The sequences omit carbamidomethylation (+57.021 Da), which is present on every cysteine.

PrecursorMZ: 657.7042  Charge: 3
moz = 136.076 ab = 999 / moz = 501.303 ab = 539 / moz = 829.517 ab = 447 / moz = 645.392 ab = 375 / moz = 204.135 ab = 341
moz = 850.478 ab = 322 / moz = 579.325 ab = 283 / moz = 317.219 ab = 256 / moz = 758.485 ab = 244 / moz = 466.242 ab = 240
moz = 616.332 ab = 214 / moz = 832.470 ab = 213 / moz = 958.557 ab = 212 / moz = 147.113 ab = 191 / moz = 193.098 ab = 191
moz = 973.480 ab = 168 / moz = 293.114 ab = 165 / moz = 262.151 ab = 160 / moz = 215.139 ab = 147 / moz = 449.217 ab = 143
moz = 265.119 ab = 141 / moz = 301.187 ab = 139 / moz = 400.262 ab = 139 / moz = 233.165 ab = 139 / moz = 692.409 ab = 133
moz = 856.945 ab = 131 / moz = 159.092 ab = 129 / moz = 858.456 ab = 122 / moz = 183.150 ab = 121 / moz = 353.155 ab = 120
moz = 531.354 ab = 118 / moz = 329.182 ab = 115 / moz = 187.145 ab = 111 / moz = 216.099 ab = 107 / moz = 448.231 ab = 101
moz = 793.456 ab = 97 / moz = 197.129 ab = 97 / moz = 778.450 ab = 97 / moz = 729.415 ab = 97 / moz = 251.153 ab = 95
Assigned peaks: 147.113 is y1 +K; 204.135 is y2 +G; 317.219 is y3 +L; 531.354 is y5 +TL; 645.392 is y6 +N; 758.485 is y7 +L; 829.517 is y8 +A; 958.557 is y9 +E; 216.099 is b2 +QS; 353.155 is b3 +H; 466.242 is b4 +L; 579.325 is b5 +I; 692.409 is b6 +L; 793.456 is b7 +T; 850.478 is b8 +G; 448.231 is b4-H2O; 449.217 is b4-NH3; 832.470 is b8-H2O; 187.145 is internal LT-CO; 197.129 is internal LT-H2O; 215.139 is internal LT; 251.153 is internal HL; 329.182 is internal LNT; 136.076 is immonium Y
Call: QSHLILTGYEALNTLLGK [99%]
Formula: C89H147N23O27 | Calculated mass: 1970.0837 Da | Precursor mass error: +3.6 ppm | Backbone bonds with an ion: 15 of 17 | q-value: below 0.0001 | Order not shown by the fragments: Q1-S2, T14-L15
Probably mixed in: YEATLEFFDEIDPASVK, charge 3, m/z 658.65; its peaks: 293.114 is b2; 501.303 is y5; 616.332 is y6; 729.415 is y7; 858.456 is y8; 973.480 is y9

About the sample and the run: Digestion protease: trypsin. Method used for fragmentation: HCD.